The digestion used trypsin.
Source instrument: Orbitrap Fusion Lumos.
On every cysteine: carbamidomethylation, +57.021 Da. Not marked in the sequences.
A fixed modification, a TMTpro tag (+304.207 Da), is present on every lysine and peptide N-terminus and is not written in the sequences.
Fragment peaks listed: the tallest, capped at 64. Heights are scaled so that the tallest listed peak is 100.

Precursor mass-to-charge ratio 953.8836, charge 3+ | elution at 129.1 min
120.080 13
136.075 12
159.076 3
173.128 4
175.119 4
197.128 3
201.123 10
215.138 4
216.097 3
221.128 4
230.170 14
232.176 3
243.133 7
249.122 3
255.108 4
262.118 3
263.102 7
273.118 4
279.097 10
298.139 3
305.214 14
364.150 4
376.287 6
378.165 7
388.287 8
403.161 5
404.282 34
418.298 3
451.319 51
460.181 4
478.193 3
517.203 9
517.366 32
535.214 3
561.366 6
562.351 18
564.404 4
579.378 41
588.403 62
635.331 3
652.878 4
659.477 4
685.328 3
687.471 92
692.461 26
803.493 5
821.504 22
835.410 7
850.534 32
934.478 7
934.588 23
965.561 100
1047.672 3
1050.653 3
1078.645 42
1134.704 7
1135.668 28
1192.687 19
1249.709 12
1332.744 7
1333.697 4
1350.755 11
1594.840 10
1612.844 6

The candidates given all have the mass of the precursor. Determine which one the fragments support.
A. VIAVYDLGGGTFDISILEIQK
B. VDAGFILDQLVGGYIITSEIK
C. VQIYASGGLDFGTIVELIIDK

A, i.e. VIAVYDLGGGTFDISILEIQK.

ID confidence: 99%
Interpreted peaks:
120.080,imm F
136.075,imm Y
159.076,int(GT)
173.128,int(IS-CO)
201.123,int(IS)
215.138,int(LE-CO)
216.097,int(GGT)
221.128,int(TF-CO)
243.133,int(LE)
249.122,int(TF)
263.102,int(FD)
273.118,int(GGGT)
279.097,int(YD)
305.214,whole tag
364.150,int(TFD)
376.287,a1
378.165,int(VYD)
404.282,b1
451.319,y1
517.366,b2
561.366,y2-H2O
562.351,y2-NH3
579.378,y2
588.403,b3
659.477,a4
687.471,b4
692.461,y3
803.493,y4-H2O
821.504,y4
850.534,b5
934.588,y5
965.561,b6
1047.672,y6
1050.653,a7
1078.645,b7
1134.704,y7
1135.668,b8
1192.687,b9
1249.709,b10
1332.744,b11-H2O
1350.755,b11
1594.840,b13-H2O
1612.844,b13